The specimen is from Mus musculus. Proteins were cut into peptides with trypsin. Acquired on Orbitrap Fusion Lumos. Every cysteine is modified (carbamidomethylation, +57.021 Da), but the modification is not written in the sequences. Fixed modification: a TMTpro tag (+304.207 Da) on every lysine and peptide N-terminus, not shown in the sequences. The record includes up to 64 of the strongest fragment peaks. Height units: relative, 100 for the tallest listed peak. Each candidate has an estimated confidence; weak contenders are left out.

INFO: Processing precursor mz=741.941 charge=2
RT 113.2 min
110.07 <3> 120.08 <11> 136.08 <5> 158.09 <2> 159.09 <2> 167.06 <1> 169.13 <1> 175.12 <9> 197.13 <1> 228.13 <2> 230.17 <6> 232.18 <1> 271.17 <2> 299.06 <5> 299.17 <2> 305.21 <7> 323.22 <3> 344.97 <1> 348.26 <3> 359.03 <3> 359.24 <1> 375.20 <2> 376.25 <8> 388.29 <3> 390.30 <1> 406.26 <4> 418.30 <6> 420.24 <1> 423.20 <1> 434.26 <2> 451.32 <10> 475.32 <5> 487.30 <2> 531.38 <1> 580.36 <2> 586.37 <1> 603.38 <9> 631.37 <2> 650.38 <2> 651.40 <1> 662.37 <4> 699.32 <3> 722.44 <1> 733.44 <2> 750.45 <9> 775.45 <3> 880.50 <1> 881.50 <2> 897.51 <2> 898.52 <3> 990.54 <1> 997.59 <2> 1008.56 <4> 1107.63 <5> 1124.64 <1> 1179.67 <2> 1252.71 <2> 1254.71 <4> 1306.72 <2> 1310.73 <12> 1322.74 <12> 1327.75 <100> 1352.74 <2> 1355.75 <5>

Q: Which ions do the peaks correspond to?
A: y1+ +R (175.12) | y3+ +AL (359.24) | y4+ +Q (487.30) | y5+ +V (586.37) | y6+ +F (733.44) | y7+ +F (880.50) | y8+ +Q (1008.56) | y9+ +V (1107.63) | b1+ +A (376.25) | b2+ +V (475.32) | b3+ +Q (603.38) | b4+ +F (750.45) | b5+ +F (897.51) | b7+ +VQ (1124.64) | y1-NH3+ (158.09) | y2-NH3+ (271.17) | a1+ (348.26) | int. VQA (299.17) | int. VQF (375.20) | int. QFF (423.20) | imm. F (120.08) | intact tag (305.21)

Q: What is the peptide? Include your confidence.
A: AVQFFVQALR
Estimated probability: 99%

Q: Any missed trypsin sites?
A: There are none.

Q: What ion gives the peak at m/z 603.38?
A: The peak at m/z 603.38 is the ion b3+, which here means the first 3 residues (AVQ), charge 1+.

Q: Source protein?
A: DnaJ homolog subfamily C member 7 (Dnajc7, Q9QYI3), residues 229 to 238.

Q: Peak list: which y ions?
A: y1, y3, y4, y5, y6, y7, y8 and y9.